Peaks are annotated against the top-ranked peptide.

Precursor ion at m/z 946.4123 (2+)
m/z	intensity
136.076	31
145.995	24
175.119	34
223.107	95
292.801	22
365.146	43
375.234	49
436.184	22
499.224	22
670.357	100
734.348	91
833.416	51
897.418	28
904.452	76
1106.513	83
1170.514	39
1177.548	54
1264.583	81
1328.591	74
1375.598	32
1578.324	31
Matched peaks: 175.119 (y(1)) | 375.234 (y(3)) | 734.348 (y(6)) | 897.418 (y(7)) | 1170.514 (y(10)) | 1328.591 (y(12)) | 365.146 (b(3)) | 436.184 (b(4)) | 670.357 (y(6)-CH4SO) | 833.416 (y(7)-CH4SO) | 904.452 (y(8)-CH4SO) | 1106.513 (y(10)-CH4SO) | 1177.548 (y(11)-CH4SO) | 1264.583 (y(12)-CH4SO) | 223.107 (a(2)) | 136.076 (immonium Y)
Suggested sequence: SYNAQSASDAYPM(ox)DISR
Reliability: 99%
Competing matches: n/a
Mods: oxidation on M13; Theoretical neutral mass: 1890.8054 Da; Measured neutral mass: 1890.810 Da; Order taken from the database: S1-N3, S6-A7, S8-A10, P12-D14, I15-S16

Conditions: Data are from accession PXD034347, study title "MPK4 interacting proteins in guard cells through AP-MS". The analysed material came from Arabidopsis thaliana. The sample: treatment: bait: anti-FLAG immunoprecipitation; extract: anti-FLAG immunoprecipitate. Digested with trypsin. The spectra come from Q Exactive, and fragmentation was by HCD.